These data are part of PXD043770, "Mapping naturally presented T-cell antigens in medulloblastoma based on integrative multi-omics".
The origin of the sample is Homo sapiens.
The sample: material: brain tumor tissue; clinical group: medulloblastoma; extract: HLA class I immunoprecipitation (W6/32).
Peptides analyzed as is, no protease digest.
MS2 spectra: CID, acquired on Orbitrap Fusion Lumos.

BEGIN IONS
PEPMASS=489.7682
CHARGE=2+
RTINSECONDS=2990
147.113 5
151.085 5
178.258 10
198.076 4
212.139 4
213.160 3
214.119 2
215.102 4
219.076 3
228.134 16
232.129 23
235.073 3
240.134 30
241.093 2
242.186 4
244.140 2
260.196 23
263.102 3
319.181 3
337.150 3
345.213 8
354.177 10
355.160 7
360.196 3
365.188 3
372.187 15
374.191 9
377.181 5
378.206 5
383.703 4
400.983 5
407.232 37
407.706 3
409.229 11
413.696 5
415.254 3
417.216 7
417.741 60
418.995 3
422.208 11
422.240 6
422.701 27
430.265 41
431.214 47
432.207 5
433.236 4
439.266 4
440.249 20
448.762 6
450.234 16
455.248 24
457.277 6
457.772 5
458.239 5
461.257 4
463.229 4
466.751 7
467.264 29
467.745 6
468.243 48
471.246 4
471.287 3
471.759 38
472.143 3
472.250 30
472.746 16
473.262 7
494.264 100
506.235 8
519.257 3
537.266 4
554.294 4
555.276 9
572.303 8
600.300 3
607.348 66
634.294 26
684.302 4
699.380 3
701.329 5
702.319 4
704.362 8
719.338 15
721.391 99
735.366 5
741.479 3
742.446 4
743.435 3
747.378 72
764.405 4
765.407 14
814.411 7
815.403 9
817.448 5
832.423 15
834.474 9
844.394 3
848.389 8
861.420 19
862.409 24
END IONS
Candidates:
1) LSQVGSM[Oxidation]LK: 0.40
Ions assigned:
y4	494.264
b5-NH3	468.243
y4-CH4SO	430.265
y3	407.232
b5-H2O	467.264
y2	260.196
SQVG internal	372.187
b7	719.338
b8	832.423
b8-NH3	815.403
b6-NH3	555.276
b6	572.303
b8-H2O	814.411
y1	147.113
b7-H2O	701.329
b6-H2O	554.294
y2-H2O	242.186